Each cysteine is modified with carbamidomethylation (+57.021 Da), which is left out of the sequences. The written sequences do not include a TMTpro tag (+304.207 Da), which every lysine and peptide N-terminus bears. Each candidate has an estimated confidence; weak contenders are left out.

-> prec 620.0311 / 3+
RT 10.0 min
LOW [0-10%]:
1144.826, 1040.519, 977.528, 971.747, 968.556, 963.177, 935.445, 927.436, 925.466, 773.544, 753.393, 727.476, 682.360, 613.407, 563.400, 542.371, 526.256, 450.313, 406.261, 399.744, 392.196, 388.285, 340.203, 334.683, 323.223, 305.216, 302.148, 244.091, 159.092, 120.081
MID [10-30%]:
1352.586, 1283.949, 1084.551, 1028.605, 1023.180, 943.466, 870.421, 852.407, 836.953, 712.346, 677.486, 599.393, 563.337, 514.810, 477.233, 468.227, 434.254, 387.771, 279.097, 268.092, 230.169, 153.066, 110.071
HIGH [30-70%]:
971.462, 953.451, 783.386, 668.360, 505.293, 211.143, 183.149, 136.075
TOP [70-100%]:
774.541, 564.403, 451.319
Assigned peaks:
- 451.319: y1
- 564.403: y2
- 677.486: y3
- 774.541: y4
- 387.771: y4^2
- 434.254: b1
- 505.293: b2
- 668.360: b3
- 783.386: b4
- 870.421: b5
- 971.462: b6
- 1084.551: b7
- 852.407: b5-H2O
- 953.451: b6-H2O
- 406.261: a1
- 943.466: a6
- 183.149: int LP-CO
- 211.143: int LP
- 279.097: int YD
- 136.075: immonium Y
- 305.216: tag ion
Possible sequences:
1. EAYDSTLPLIK (secure)
Mods: only the fixed ones | Molecular formula: C73[13C]14H142N14[15N]4O25 | Intensity explained: 65% | Backbone bonds with an ion: 10 of 10 | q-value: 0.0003 | From protein: Serine/threonine-protein kinase MRCK alpha (CDC42BPA, Q5VT25) | Position in protein: 1218-1228 | Species: Homo sapiens | Order not fixed by the main ion series: none

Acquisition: Sample origin: Homo sapiens. Experimental condition: run type: fraction series; material: spinal cord tissue; extract: high-pH reversed-phase peptide fraction; fraction: 87. The digestion used trypsin. Instrument: Orbitrap Astral, HCD.